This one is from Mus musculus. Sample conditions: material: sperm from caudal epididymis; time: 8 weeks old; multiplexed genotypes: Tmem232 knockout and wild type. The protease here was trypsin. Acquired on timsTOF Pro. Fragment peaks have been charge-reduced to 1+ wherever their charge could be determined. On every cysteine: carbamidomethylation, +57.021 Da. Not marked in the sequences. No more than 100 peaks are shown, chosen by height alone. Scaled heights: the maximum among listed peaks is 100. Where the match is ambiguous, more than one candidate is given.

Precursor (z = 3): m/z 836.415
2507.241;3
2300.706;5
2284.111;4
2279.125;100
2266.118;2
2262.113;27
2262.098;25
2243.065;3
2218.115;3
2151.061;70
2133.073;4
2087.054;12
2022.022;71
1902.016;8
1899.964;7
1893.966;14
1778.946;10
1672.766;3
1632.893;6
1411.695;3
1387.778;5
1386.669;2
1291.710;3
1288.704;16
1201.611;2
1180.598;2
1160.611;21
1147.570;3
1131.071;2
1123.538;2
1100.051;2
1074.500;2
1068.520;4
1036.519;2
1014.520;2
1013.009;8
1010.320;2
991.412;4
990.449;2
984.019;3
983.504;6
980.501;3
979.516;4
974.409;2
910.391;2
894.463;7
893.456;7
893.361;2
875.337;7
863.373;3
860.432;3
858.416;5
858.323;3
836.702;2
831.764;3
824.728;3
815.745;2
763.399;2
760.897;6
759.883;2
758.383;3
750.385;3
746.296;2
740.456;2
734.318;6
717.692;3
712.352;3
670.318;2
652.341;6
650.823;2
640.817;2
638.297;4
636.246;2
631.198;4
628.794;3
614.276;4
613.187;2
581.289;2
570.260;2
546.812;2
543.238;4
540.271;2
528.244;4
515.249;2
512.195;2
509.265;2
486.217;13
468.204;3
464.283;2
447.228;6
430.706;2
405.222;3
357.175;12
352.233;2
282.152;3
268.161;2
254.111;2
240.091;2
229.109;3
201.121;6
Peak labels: a2+ at 201.121, b3+ at 357.175, y3+ at 405.222, y7++ at 447.228, b4-H2O+ at 468.204, b4+ at 486.217, b5+ at 543.238, b6+ at 614.276, y19+++ at 717.692, b8-H2O+ at 858.323, y7+ at 893.456, y7+ isotope at 894.463, y20-H2O++ at 1131.071, y10+ at 1160.611, y11+ at 1288.704, y12+ at 1387.778, y15+ at 1778.946, y16+ at 1893.966, y18+ at 2022.022, y19-CH4SO+ at 2087.054, y19-H2O+ at 2133.073, y19+ at 2151.061, y20-NH3+ at 2262.098, y20+ at 2279.125, precursor+ at 2507.241
ID: DIQEGADM[Oxidation]LMVKPGLPYLDMVR (fair); else DIQEGADMLM[Oxidation]VKPGLPYLDMVR (speculative)
Protein: Delta-aminolevulinic acid dehydratase (Alad, P10518)
Protein positions: 241-262
Neutral mass: 2506.223 Da